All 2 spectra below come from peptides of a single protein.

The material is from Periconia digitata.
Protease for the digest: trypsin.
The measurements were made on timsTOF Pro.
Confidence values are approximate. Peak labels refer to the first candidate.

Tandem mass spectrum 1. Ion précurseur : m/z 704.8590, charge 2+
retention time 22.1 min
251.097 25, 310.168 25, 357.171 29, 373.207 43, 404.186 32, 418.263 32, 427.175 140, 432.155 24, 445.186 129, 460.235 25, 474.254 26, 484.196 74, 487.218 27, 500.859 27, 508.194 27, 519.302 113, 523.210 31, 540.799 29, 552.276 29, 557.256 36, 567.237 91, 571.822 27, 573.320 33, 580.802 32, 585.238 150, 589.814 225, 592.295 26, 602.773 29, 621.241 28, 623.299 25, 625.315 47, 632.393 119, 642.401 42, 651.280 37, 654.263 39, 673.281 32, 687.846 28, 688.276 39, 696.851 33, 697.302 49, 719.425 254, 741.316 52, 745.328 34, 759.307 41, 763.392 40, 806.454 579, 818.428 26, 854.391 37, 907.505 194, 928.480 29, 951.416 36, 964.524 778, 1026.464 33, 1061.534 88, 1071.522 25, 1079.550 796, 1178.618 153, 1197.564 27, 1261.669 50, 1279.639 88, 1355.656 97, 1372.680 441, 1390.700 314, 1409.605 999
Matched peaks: 373.207 internal SITA, 418.263 y_4, 427.175 b_4-H2O, 445.186 b_4, 474.254 y_10-NH3²⁺, 484.196 b_5-H2O, 580.802 y_12-H2O²⁺, 589.814 y_12²⁺, 632.393 y_6, 719.425 y_7, 759.307 b_8-H2O, 806.454 y_8, 907.505 y_9, 964.524 y_10, 1061.534 y_11-H2O, 1079.550 y_11, 1178.618 y_12
Hits: {"ETVN[Deamidated]GTSSITALSK": "99%"}

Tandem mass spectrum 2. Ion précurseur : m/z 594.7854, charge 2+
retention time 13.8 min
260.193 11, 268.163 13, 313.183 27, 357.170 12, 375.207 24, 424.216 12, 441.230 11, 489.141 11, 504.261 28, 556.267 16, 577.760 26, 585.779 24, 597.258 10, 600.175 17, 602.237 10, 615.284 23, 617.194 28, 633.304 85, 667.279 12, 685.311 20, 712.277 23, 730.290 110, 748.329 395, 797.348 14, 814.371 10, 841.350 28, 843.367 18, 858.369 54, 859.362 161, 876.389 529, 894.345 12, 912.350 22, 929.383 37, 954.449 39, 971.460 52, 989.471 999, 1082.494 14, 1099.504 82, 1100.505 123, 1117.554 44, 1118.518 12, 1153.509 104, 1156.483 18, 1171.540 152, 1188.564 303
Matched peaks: 260.193 y_2, 313.183 b_3, 424.216 b_4-NH3, 489.141 internal DEED, 504.261 y_4, 556.267 b_5, 585.779 precursor-H2O²⁺, 615.284 y_5-H2O, 633.304 y_5, 685.311 b_6, 748.329 y_6, 858.369 y_7-H2O, 859.362 y_7-NH3, 876.389 y_7, 912.350 b_8-NH3, 929.383 b_8, 971.460 y_8-H2O, 989.471 y_8, 1099.504 y_9-H2O, 1100.505 y_9-NH3, 1188.564 precursor
Hits: {"AQLQDEEDLK": "99%"}

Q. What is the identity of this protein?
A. Elongation factor 2 (PDIGIT_LOCUS278, A0A9W4XJB9).

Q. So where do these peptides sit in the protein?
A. AQLQDEEDLK (79-88), ETVNGTSSITALSK (565-578).

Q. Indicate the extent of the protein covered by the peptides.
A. 3%, that is 24 of 843 residues.